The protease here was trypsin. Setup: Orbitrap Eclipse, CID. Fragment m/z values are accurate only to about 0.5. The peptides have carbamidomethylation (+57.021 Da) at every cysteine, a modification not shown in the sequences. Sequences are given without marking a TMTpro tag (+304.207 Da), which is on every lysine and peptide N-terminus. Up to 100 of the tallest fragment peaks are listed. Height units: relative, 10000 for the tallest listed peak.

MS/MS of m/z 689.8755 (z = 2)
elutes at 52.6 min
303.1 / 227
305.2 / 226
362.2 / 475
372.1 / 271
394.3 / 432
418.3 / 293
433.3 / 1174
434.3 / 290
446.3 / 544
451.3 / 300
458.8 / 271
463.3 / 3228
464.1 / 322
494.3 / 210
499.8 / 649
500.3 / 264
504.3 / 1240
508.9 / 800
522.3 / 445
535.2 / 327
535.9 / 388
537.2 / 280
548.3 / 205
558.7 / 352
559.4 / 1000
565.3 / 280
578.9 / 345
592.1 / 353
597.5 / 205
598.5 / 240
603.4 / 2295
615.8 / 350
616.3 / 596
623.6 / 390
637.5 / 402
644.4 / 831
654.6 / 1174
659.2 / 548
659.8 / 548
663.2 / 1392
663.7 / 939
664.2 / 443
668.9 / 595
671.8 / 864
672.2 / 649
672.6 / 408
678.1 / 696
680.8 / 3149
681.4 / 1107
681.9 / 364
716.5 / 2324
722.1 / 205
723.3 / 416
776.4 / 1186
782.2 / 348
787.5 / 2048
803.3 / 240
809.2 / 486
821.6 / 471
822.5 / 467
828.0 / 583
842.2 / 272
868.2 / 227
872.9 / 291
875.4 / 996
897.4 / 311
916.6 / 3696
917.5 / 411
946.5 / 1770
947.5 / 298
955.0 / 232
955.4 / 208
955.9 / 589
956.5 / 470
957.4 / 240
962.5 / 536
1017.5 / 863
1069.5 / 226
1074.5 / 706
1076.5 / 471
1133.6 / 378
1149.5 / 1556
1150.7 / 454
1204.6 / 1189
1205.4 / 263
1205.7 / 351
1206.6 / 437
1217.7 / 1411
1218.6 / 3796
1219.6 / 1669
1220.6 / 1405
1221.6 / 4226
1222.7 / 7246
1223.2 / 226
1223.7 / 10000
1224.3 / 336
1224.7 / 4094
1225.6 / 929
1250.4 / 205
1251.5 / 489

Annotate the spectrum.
[(303.1, "y3"), (463.3, "y4"), (663.2, "y6"), (776.4, "y7"), (875.4, "y8"), (946.5, "y9"), (1017.5, "y10"), (362.2, "b1"), (433.3, "b2"), (504.3, "b3"), (603.4, "b4"), (716.5, "b5"), (787.5, "b6"), (916.6, "b7"), (1076.5, "b8"), (1133.6, "b9"), (1204.6, "b10"), (680.8, "precursor-H2O++"), (434.3, "b2 isotope"), (464.1, "y4 isotope"), (917.5, "b7 isotope"), (947.5, "y9 isotope")]

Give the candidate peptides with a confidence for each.
GAAVLAECGAR
Posterior probability: 0.99

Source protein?
Carrier domain-containing protein (KY5_2298c, A0A291Q723), residues 1503 to 1513.

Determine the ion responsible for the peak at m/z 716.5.
m/z 716.5 is due to b5, that is, the first 5 residues (GAAVL), charge 1+.